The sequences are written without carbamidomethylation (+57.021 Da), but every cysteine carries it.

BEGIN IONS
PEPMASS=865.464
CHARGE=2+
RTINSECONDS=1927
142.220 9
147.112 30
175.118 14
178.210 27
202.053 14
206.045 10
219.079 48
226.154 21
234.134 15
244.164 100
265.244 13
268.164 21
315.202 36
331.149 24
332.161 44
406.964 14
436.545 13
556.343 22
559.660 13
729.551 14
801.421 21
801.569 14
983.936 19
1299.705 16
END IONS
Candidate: AM(ox)LVNKDCIIGLAAPK [strong, 90%]
Mods: oxidation on M2
Molecular formula: C75H132N20O22S2
Bonds covered: 7 of 15
Protein match: Homogentisate 1,2-dioxygenase (Fjoh_0728, A5FM05)
Taxon: Flavobacterium johnsoniae
Neutral mass: 1728.913 Da
Peak annotations:
244.164: y2+
219.079: b2+
332.161: b3+
315.202: y3+
147.112: y1+
556.343: y6+
226.154: y2-H2O+
268.164: b3-CH4SO+
1299.705: y12+

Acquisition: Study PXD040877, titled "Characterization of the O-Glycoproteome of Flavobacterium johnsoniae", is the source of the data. organism=Flavobacterium johnsoniae UW101. The sample: strain: UW101; material: soluble fraction; extract: SDS-PAGE gel bands, trypsin digest. The digestion used trypsin. MS instrument: Orbitrap Fusion Lumos.